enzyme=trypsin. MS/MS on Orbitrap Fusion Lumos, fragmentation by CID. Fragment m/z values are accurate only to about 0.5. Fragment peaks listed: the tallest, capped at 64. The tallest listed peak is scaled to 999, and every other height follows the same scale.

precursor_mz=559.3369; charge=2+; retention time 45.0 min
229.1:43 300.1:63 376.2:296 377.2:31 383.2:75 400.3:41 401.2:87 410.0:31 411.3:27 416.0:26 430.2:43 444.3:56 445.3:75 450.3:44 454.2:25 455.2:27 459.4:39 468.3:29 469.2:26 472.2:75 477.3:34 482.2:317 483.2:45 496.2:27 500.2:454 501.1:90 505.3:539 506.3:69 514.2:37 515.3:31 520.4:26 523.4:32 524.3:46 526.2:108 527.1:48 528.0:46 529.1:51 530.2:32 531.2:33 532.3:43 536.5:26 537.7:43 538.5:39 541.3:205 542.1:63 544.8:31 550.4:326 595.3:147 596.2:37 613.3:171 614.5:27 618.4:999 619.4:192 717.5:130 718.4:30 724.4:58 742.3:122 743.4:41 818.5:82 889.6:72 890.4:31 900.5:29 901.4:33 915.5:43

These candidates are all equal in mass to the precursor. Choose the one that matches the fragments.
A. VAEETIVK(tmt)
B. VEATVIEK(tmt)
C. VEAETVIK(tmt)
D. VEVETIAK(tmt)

Candidate B. Number of matched b and y ions: 6 for A, 14 for B, 9 for C and 5 for D.

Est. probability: 99%
What each peak is:
229.1	b2+
300.1	b3+
376.2	y1+
377.2	y1+ M+1
383.2	b4-H2O+
401.2	b4+
472.2	a5+
482.2	b5-H2O+
483.2	b5-H2O+ M+1
500.2	b5+
501.1	b5+ M+1
505.3	y2+
506.3	y2+ M+1
550.4	p-H2O++
595.3	b6-H2O+
596.2	b6-H2O+ M+1
613.3	b6+
614.5	b6+ M+1
618.4	y3+
619.4	y3+ M+1
717.5	y4+
718.4	y4+ M+1
724.4	b7-H2O+
742.3	b7+
743.4	b7+ M+1
818.5	y5+
889.6	y6+
890.4	y6+ M+1